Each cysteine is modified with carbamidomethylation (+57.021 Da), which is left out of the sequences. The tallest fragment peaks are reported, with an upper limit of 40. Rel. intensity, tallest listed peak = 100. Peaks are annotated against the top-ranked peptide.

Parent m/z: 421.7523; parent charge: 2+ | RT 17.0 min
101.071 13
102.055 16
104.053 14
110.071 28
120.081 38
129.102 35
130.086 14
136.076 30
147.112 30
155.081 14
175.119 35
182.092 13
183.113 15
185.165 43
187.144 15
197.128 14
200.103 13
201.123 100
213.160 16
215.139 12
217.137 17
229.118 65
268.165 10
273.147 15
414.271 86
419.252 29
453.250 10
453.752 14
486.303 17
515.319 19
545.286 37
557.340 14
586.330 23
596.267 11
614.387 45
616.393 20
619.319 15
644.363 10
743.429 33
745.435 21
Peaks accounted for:
y(1) +K	147.112
y(4) +PGL	414.271
y(5) +T	515.319
y(6) +V	614.387
y(7) +E	743.429
b(2) +VE	229.118
y(1)-H2O	129.102
y(1)-NH3	130.086
a(2)	201.123
internal PGL	268.165
Imm-E	102.055
Best hit: VEVTPGLK [0.99]
Modified residues: none
Formula: C38H67N9O12
Mass error: -1.0 ppm
Share of listed intensity explained: 44%
Backbone bonds with an ion: 5 of 7
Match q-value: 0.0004
Measured neutral mass: 841.490 Da
Order not shown by the fragments: P5-L7

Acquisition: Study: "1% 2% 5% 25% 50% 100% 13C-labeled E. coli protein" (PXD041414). The specimen is from Escherichia coli. Sample conditions: material: cells; medium: M9 minimal medium with glucose; extract: TCA-acetone protein extract, FASP tryptic digest; treatment: 13C-glucose labelling; dose: 5% 13C atom abundance. Proteolytic enzyme: trypsin. MS2 spectra: HCD, acquired on Orbitrap Fusion.